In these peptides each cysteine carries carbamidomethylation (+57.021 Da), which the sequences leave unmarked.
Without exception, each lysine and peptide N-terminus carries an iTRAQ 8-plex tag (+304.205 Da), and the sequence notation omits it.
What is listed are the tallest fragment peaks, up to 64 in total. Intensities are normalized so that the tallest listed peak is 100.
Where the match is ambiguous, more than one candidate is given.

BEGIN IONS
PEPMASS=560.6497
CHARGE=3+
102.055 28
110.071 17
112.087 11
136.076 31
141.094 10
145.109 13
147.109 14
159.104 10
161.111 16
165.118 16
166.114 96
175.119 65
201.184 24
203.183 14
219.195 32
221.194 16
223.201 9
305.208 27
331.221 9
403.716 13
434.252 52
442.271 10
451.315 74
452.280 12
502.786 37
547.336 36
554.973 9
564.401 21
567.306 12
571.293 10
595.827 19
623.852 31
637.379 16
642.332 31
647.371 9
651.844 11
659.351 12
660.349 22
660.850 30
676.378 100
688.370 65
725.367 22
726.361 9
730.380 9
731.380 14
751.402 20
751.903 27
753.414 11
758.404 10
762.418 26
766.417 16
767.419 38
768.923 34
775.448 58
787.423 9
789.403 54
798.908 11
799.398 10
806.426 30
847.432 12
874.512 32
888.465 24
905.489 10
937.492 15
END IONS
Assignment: ELEVVFAQERR
Certainty: confident
Modified residues: only the fixed ones; Molecular formula: C67[13C]7H122N21[15N]O22; Monoisotopic mass: 1678.9309 Da; Precursor error: -2.2 ppm; Share of listed intensity explained: 49%; Bond coverage: 8 of 10; From protein: RRM domain-containing protein (PTTT1_LOCUS10935, A0A8J9X2J0); Location: 88-98; Organism: Phaeodactylum tricornutum; Order not shown by the fragments: A7-E9
Annotated peaks:
* 175.119 = y1 +R
* 331.221 = y2 +R
* 166.114 = y2(2+)
* 659.351 = y5 +AQE
* 806.426 = y6 +F
* 403.716 = y6(2+)
* 905.489 = y7 +V
* 502.786 = y8(2+) +V
* 567.306 = y9(2+) +E
* 623.852 = y10(2+) +L
* 434.252 = b1 +E
* 547.336 = b2 +L
* 676.378 = b3 +E
* 775.448 = b4 +V
* 874.512 = b5 +V
* 753.414 = b10(2+)
* 571.293 = y4-NH3
* 642.332 = y5-NH3
* 789.403 = y6-NH3
* 888.465 = y7-NH3
* 554.973 = precursor-NH3(3+)
* 102.055 = immonium E
* 112.087 = immonium R-NH3

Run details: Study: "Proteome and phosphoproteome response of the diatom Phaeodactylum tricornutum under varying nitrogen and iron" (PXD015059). Sample organism: Phaeodactylum tricornutum. The proteins were cleaved with trypsin. Instrument: LTQ Orbitrap Velos.